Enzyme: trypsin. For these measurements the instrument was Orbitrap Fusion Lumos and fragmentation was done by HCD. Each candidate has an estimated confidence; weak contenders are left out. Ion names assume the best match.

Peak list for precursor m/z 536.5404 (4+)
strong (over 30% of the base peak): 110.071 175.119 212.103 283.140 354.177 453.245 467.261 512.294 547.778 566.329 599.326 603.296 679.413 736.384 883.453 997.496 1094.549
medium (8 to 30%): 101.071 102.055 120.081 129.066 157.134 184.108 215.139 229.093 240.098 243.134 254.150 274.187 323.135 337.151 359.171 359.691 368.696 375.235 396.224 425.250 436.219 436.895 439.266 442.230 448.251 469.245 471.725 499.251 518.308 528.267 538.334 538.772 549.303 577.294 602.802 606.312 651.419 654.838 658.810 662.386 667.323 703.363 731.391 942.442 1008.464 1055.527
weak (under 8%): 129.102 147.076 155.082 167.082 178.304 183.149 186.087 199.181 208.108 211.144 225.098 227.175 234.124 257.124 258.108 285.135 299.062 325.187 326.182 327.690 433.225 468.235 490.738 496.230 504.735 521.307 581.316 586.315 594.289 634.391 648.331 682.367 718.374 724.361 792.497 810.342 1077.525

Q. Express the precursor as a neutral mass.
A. 2142.132 Da, obtained as 4 × (m/z − 1.00728).

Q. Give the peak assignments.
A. y1 175.119, y2 274.187, y3 375.235, y4 512.294, y5 599.326, y6 736.384, y6²⁺ 368.696, y7 883.453, y7²⁺ 442.230, y8 997.496, y8²⁺ 499.251, y9 1094.549, y9²⁺ 547.778, b2 211.144, b3 325.187, b4 396.224, b5 467.261, b6 566.329, b7 679.413, b8 792.497, y5-H2O 581.316, y6-H2O 718.374, y6-H2O²⁺ 359.691, y7-H2O²⁺ 433.225, y8-NH3²⁺ 490.738, y9-NH3 1077.525, y9-H2O²⁺ 538.772, y10-H2O²⁺ 602.802, y10-NH3²⁺ 603.296, y11-H2O²⁺ 667.323, y12-NH3²⁺ 724.361, b6-NH3 549.303, b7-NH3 662.386, a2 183.149, a5 439.266, a6 538.334, a7 651.419, int PN-CO 184.108, int NA 186.087, int LL-CO 199.181, int PN 212.103, int LE-CO 215.139, int HS 225.098, int LL 227.175, int EQ-H2O 240.098, int LE 243.134, int NAA 257.124, int EQ 258.108, int PNA 283.140, int FH 285.135, int PNAA 354.177, int PNF 359.171, int PNAAV 453.245, int PNFH 496.230, Q immonium 101.071, E immonium 102.055, H immonium 110.071, F immonium 120.081

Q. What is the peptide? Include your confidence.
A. IPNAAVLLEQPNFHSHTVR
Conf.: very strong, 99%
Close rivals: none in contention

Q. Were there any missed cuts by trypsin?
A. It has none.

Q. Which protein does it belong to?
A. Tyrosinase copper-binding domain-containing protein (O3P69_004988, A0AAW0UDF1), residues 639 to 657 (not unique: other genes encoding it, 1).

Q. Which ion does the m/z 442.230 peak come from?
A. The ion at m/z 442.230 is y7²⁺, corresponding to the last 7 residues (FHSHTVR), charge 2+.

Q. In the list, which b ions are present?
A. b2, b3, b4, b5, b6, b7 and b8.